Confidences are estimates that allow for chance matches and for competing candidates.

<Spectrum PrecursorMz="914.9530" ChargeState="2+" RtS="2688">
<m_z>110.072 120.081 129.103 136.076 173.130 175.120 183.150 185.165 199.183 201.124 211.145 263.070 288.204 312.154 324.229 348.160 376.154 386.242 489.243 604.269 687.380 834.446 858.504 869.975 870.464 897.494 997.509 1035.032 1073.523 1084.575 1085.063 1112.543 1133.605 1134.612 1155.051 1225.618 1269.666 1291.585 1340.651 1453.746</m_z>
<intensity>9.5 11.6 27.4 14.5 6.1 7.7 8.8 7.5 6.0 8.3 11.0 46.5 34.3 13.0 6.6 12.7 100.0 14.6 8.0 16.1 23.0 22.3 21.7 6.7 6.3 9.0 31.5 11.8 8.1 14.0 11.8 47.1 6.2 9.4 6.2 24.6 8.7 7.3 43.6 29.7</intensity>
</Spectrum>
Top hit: M[+15.9949]DIIDIDYFGNIDLR (90%)
Modified residues: oxidation on M1 | Molecular formula: C81H125N19O27S | Precursor mass error: +11.0 ppm | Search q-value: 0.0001 | Organism: Methanococcus maripaludis | Neutral mass: 1827.891 Da
Explained peaks:
376.15 b3
1112.54 y9
263.07 b2
1340.65 y11
288.20 y2
997.51 y8
1453.75 y12
1225.62 y10
687.38 y6
834.45 y7
604.27 b5
136.08 imm Y
312.15 b3-CH4SO
348.16 a3
120.08 imm F
489.24 b4
175.12 y1

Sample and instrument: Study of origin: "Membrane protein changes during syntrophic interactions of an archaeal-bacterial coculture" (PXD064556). The study covers Nitratidesulfovibrio vulgaris str. Hildenborough and Methanococcus maripaludis S2. Sample conditions: treatment: monoculture; material: whole cells; medium: CCMA medium, anaerobic, 37 °C; time: stationary phase. Digestion of the proteins employed trypsin. Instrument = Orbitrap Exploris 480; fragmentation = HCD.